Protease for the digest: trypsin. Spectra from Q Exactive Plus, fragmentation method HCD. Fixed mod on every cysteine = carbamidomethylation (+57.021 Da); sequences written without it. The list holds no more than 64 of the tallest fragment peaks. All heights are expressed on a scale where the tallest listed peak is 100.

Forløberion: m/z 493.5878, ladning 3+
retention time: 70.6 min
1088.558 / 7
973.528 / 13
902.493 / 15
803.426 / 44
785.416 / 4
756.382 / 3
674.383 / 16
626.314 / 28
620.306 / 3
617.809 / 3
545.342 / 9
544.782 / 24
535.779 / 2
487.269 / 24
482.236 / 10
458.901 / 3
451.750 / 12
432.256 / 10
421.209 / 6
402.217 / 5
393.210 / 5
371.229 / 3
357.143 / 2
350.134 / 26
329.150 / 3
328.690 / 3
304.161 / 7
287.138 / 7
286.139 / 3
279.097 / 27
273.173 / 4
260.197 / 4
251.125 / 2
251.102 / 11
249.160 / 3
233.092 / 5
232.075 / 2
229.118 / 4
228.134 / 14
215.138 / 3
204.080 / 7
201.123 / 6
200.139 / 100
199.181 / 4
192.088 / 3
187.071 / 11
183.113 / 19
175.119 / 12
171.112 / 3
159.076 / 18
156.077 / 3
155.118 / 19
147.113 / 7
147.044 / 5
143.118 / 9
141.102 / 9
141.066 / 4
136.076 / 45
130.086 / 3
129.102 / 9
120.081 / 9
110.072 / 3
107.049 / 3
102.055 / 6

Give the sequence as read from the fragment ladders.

The precursor has m/z 493.5878 and charge 3+, which gives a neutral mass of 1477.742 Da.

y ladder (C-terminus first), start = water + proton (19.018):
y1 175.119: +156.101 = R
y2 304.161: +129.042 = E
y3 432.256: +128.095 = K
y4 545.342: +113.086 = L/I
y5 674.383: +129.041 = E
y6 803.426: +129.043 = E
y7 902.493: +99.067 = V
y8 973.528: +71.035 = A
y9 1088.558: +115.030 = D
Mass difference, last y ion to MH+: 390.19 = residues left unassigned

Reading, N- to C-terminus: [390.19]DAVEELKER (unresolved stretches are given as masses). Any L could be I.

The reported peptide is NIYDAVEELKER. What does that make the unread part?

Gap 390.19 -> NIY (390.190)
The peptide's calculated mass is 1477.741 Da.

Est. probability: 0.99
Fragment assignments:
- 200.139: a2+
- 136.076: immonium Y
- 803.426: y6+
- 626.314: y10++
- 279.097: internal YD
- 350.134: internal YDA
- 487.269: y8++
- 544.782: y9++
- 159.076: internal DA-CO
- 674.383: y5+
- 902.493: y7+
- 228.134: b2+
- 973.528: y8+
- 175.119: y1+
- 451.750: y7++
- 187.071: internal DA
- 251.102: internal YD-CO
- 432.256: y3+
- 545.342: y4+
- 143.118: internal AV-CO
- 304.161: y2+
- 287.138: y2-NH3+
- 1088.558: y9+
- 102.055: immonium E
- 201.123: internal VE-CO
- 402.217: y6++
- 393.210: y6-H2O++
- 785.416: y6-H2O+
- 229.118: internal VE
- 273.173: y4++
- 171.112: internal AV
- 286.139: internal DAV
- 328.690: y5-H2O++
- 371.229: internal ELK
- 535.779: y9-H2O++